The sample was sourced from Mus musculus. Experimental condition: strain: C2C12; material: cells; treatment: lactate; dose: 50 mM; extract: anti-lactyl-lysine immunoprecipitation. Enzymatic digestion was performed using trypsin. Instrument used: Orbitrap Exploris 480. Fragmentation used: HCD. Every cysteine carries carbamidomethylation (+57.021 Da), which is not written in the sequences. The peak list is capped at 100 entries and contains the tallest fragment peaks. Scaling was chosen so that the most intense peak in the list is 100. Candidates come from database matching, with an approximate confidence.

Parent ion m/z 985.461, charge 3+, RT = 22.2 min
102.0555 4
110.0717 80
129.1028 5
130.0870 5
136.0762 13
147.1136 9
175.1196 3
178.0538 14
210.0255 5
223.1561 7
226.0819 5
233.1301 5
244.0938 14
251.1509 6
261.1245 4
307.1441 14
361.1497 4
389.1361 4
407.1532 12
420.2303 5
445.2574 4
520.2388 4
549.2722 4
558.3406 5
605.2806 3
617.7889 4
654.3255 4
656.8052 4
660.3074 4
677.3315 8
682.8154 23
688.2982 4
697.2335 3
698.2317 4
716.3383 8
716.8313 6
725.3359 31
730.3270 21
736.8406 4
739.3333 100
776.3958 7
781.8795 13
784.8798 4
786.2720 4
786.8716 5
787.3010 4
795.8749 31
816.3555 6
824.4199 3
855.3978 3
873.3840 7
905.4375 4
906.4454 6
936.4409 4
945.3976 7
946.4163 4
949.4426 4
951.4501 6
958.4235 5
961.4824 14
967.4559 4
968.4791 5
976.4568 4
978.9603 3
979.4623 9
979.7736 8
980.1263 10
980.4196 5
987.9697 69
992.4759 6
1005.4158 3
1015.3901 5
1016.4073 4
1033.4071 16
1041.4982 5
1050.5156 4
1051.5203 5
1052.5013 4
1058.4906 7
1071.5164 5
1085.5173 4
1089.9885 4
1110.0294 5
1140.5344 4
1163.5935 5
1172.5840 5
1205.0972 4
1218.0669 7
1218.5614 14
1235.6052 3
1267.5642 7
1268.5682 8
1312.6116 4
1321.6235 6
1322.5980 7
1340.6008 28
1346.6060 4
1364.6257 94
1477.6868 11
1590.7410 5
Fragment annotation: {"a1": 102.06, "imm H": 110.07, "y1-H2O": 129.10, "y1-NH3": 130.09, "imm Y": 136.08, "y1": 147.11, "internal LH-CO": 223.16, "b2-H2O": 226.08, "b2": 244.09, "internal LH": 251.15, "y2": 307.14, "b3": 407.15, "y3": 420.23, "internal PPLH": 445.26, "b4": 520.24, "y4": 549.27, "internal PPLHI": 558.34, "y5-NH3": 660.31, "y5": 677.33, "y12++": 682.82, "b12-H2O++": 730.33, "b12++": 739.33, "y6": 776.40, "b13-H2O++": 786.87, "b13++": 795.87, "b7": 873.38, "y7": 905.44, "y17++": 961.48, "precursor-H2O+++": 979.46, "precursor-NH3+++": 979.77, "y8": 992.48, "a8": 1005.42, "b8-H2O": 1015.39, "b8": 1033.41, "y18++": 1041.50, "b19++": 1089.99, "y19++": 1110.03, "y21++": 1218.07, "y21++ 13C": 1218.56, "y11": 1267.56, "y11 13C": 1268.57, "a11": 1312.61, "b11-H2O": 1322.60, "b11": 1340.60, "y12-H2O": 1346.61, "y12": 1364.63, "precursor++": 1477.69, "b13": 1590.74}
Likeliest peptide: ENYLSEHCPPLHIPGSMSEVQELCK (0.99)
Formula: C126H196N34O42S3
Calculated mass: 2953.3409 Da
Share of listed intensity explained: 66%
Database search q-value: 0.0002
Taxon: Mus musculus